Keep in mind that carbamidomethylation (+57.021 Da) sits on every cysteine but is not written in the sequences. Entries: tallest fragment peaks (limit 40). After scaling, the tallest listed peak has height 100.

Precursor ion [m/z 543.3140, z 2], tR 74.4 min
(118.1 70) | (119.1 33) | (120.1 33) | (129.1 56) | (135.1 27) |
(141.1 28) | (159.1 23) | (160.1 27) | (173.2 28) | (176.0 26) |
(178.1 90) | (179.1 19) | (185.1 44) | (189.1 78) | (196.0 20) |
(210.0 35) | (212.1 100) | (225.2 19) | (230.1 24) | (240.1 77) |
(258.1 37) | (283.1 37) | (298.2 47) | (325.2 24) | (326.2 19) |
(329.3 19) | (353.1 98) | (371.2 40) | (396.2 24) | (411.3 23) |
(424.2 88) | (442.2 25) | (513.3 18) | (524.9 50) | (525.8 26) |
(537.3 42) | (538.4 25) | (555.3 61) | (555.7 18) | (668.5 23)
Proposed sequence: EQLALIAGTAV
Match confidence: 0.99
Mods: none
Formula: C48H84N12O16
Precursor mass error: +0.6 ppm
Bonds covered: 7 of 10
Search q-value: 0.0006
Measured neutral mass: 1084.613 Da
Cleavage: one end was not made by the enzyme
Assigned peaks:
y1	118.1
y2	189.1
a2	230.1
b2-H2O	240.1
b2	258.1
b3-H2O	353.1
b3	371.2
b4-H2O	424.2
b4	442.2
y6-H2O	513.3
b5-H2O	537.3
b5	555.3
b6	668.5

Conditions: For digestion, trypsin was used. The spectra were recorded with HCD fragmentation. Fragment masses are of low resolution, good to about 0.5 m/z.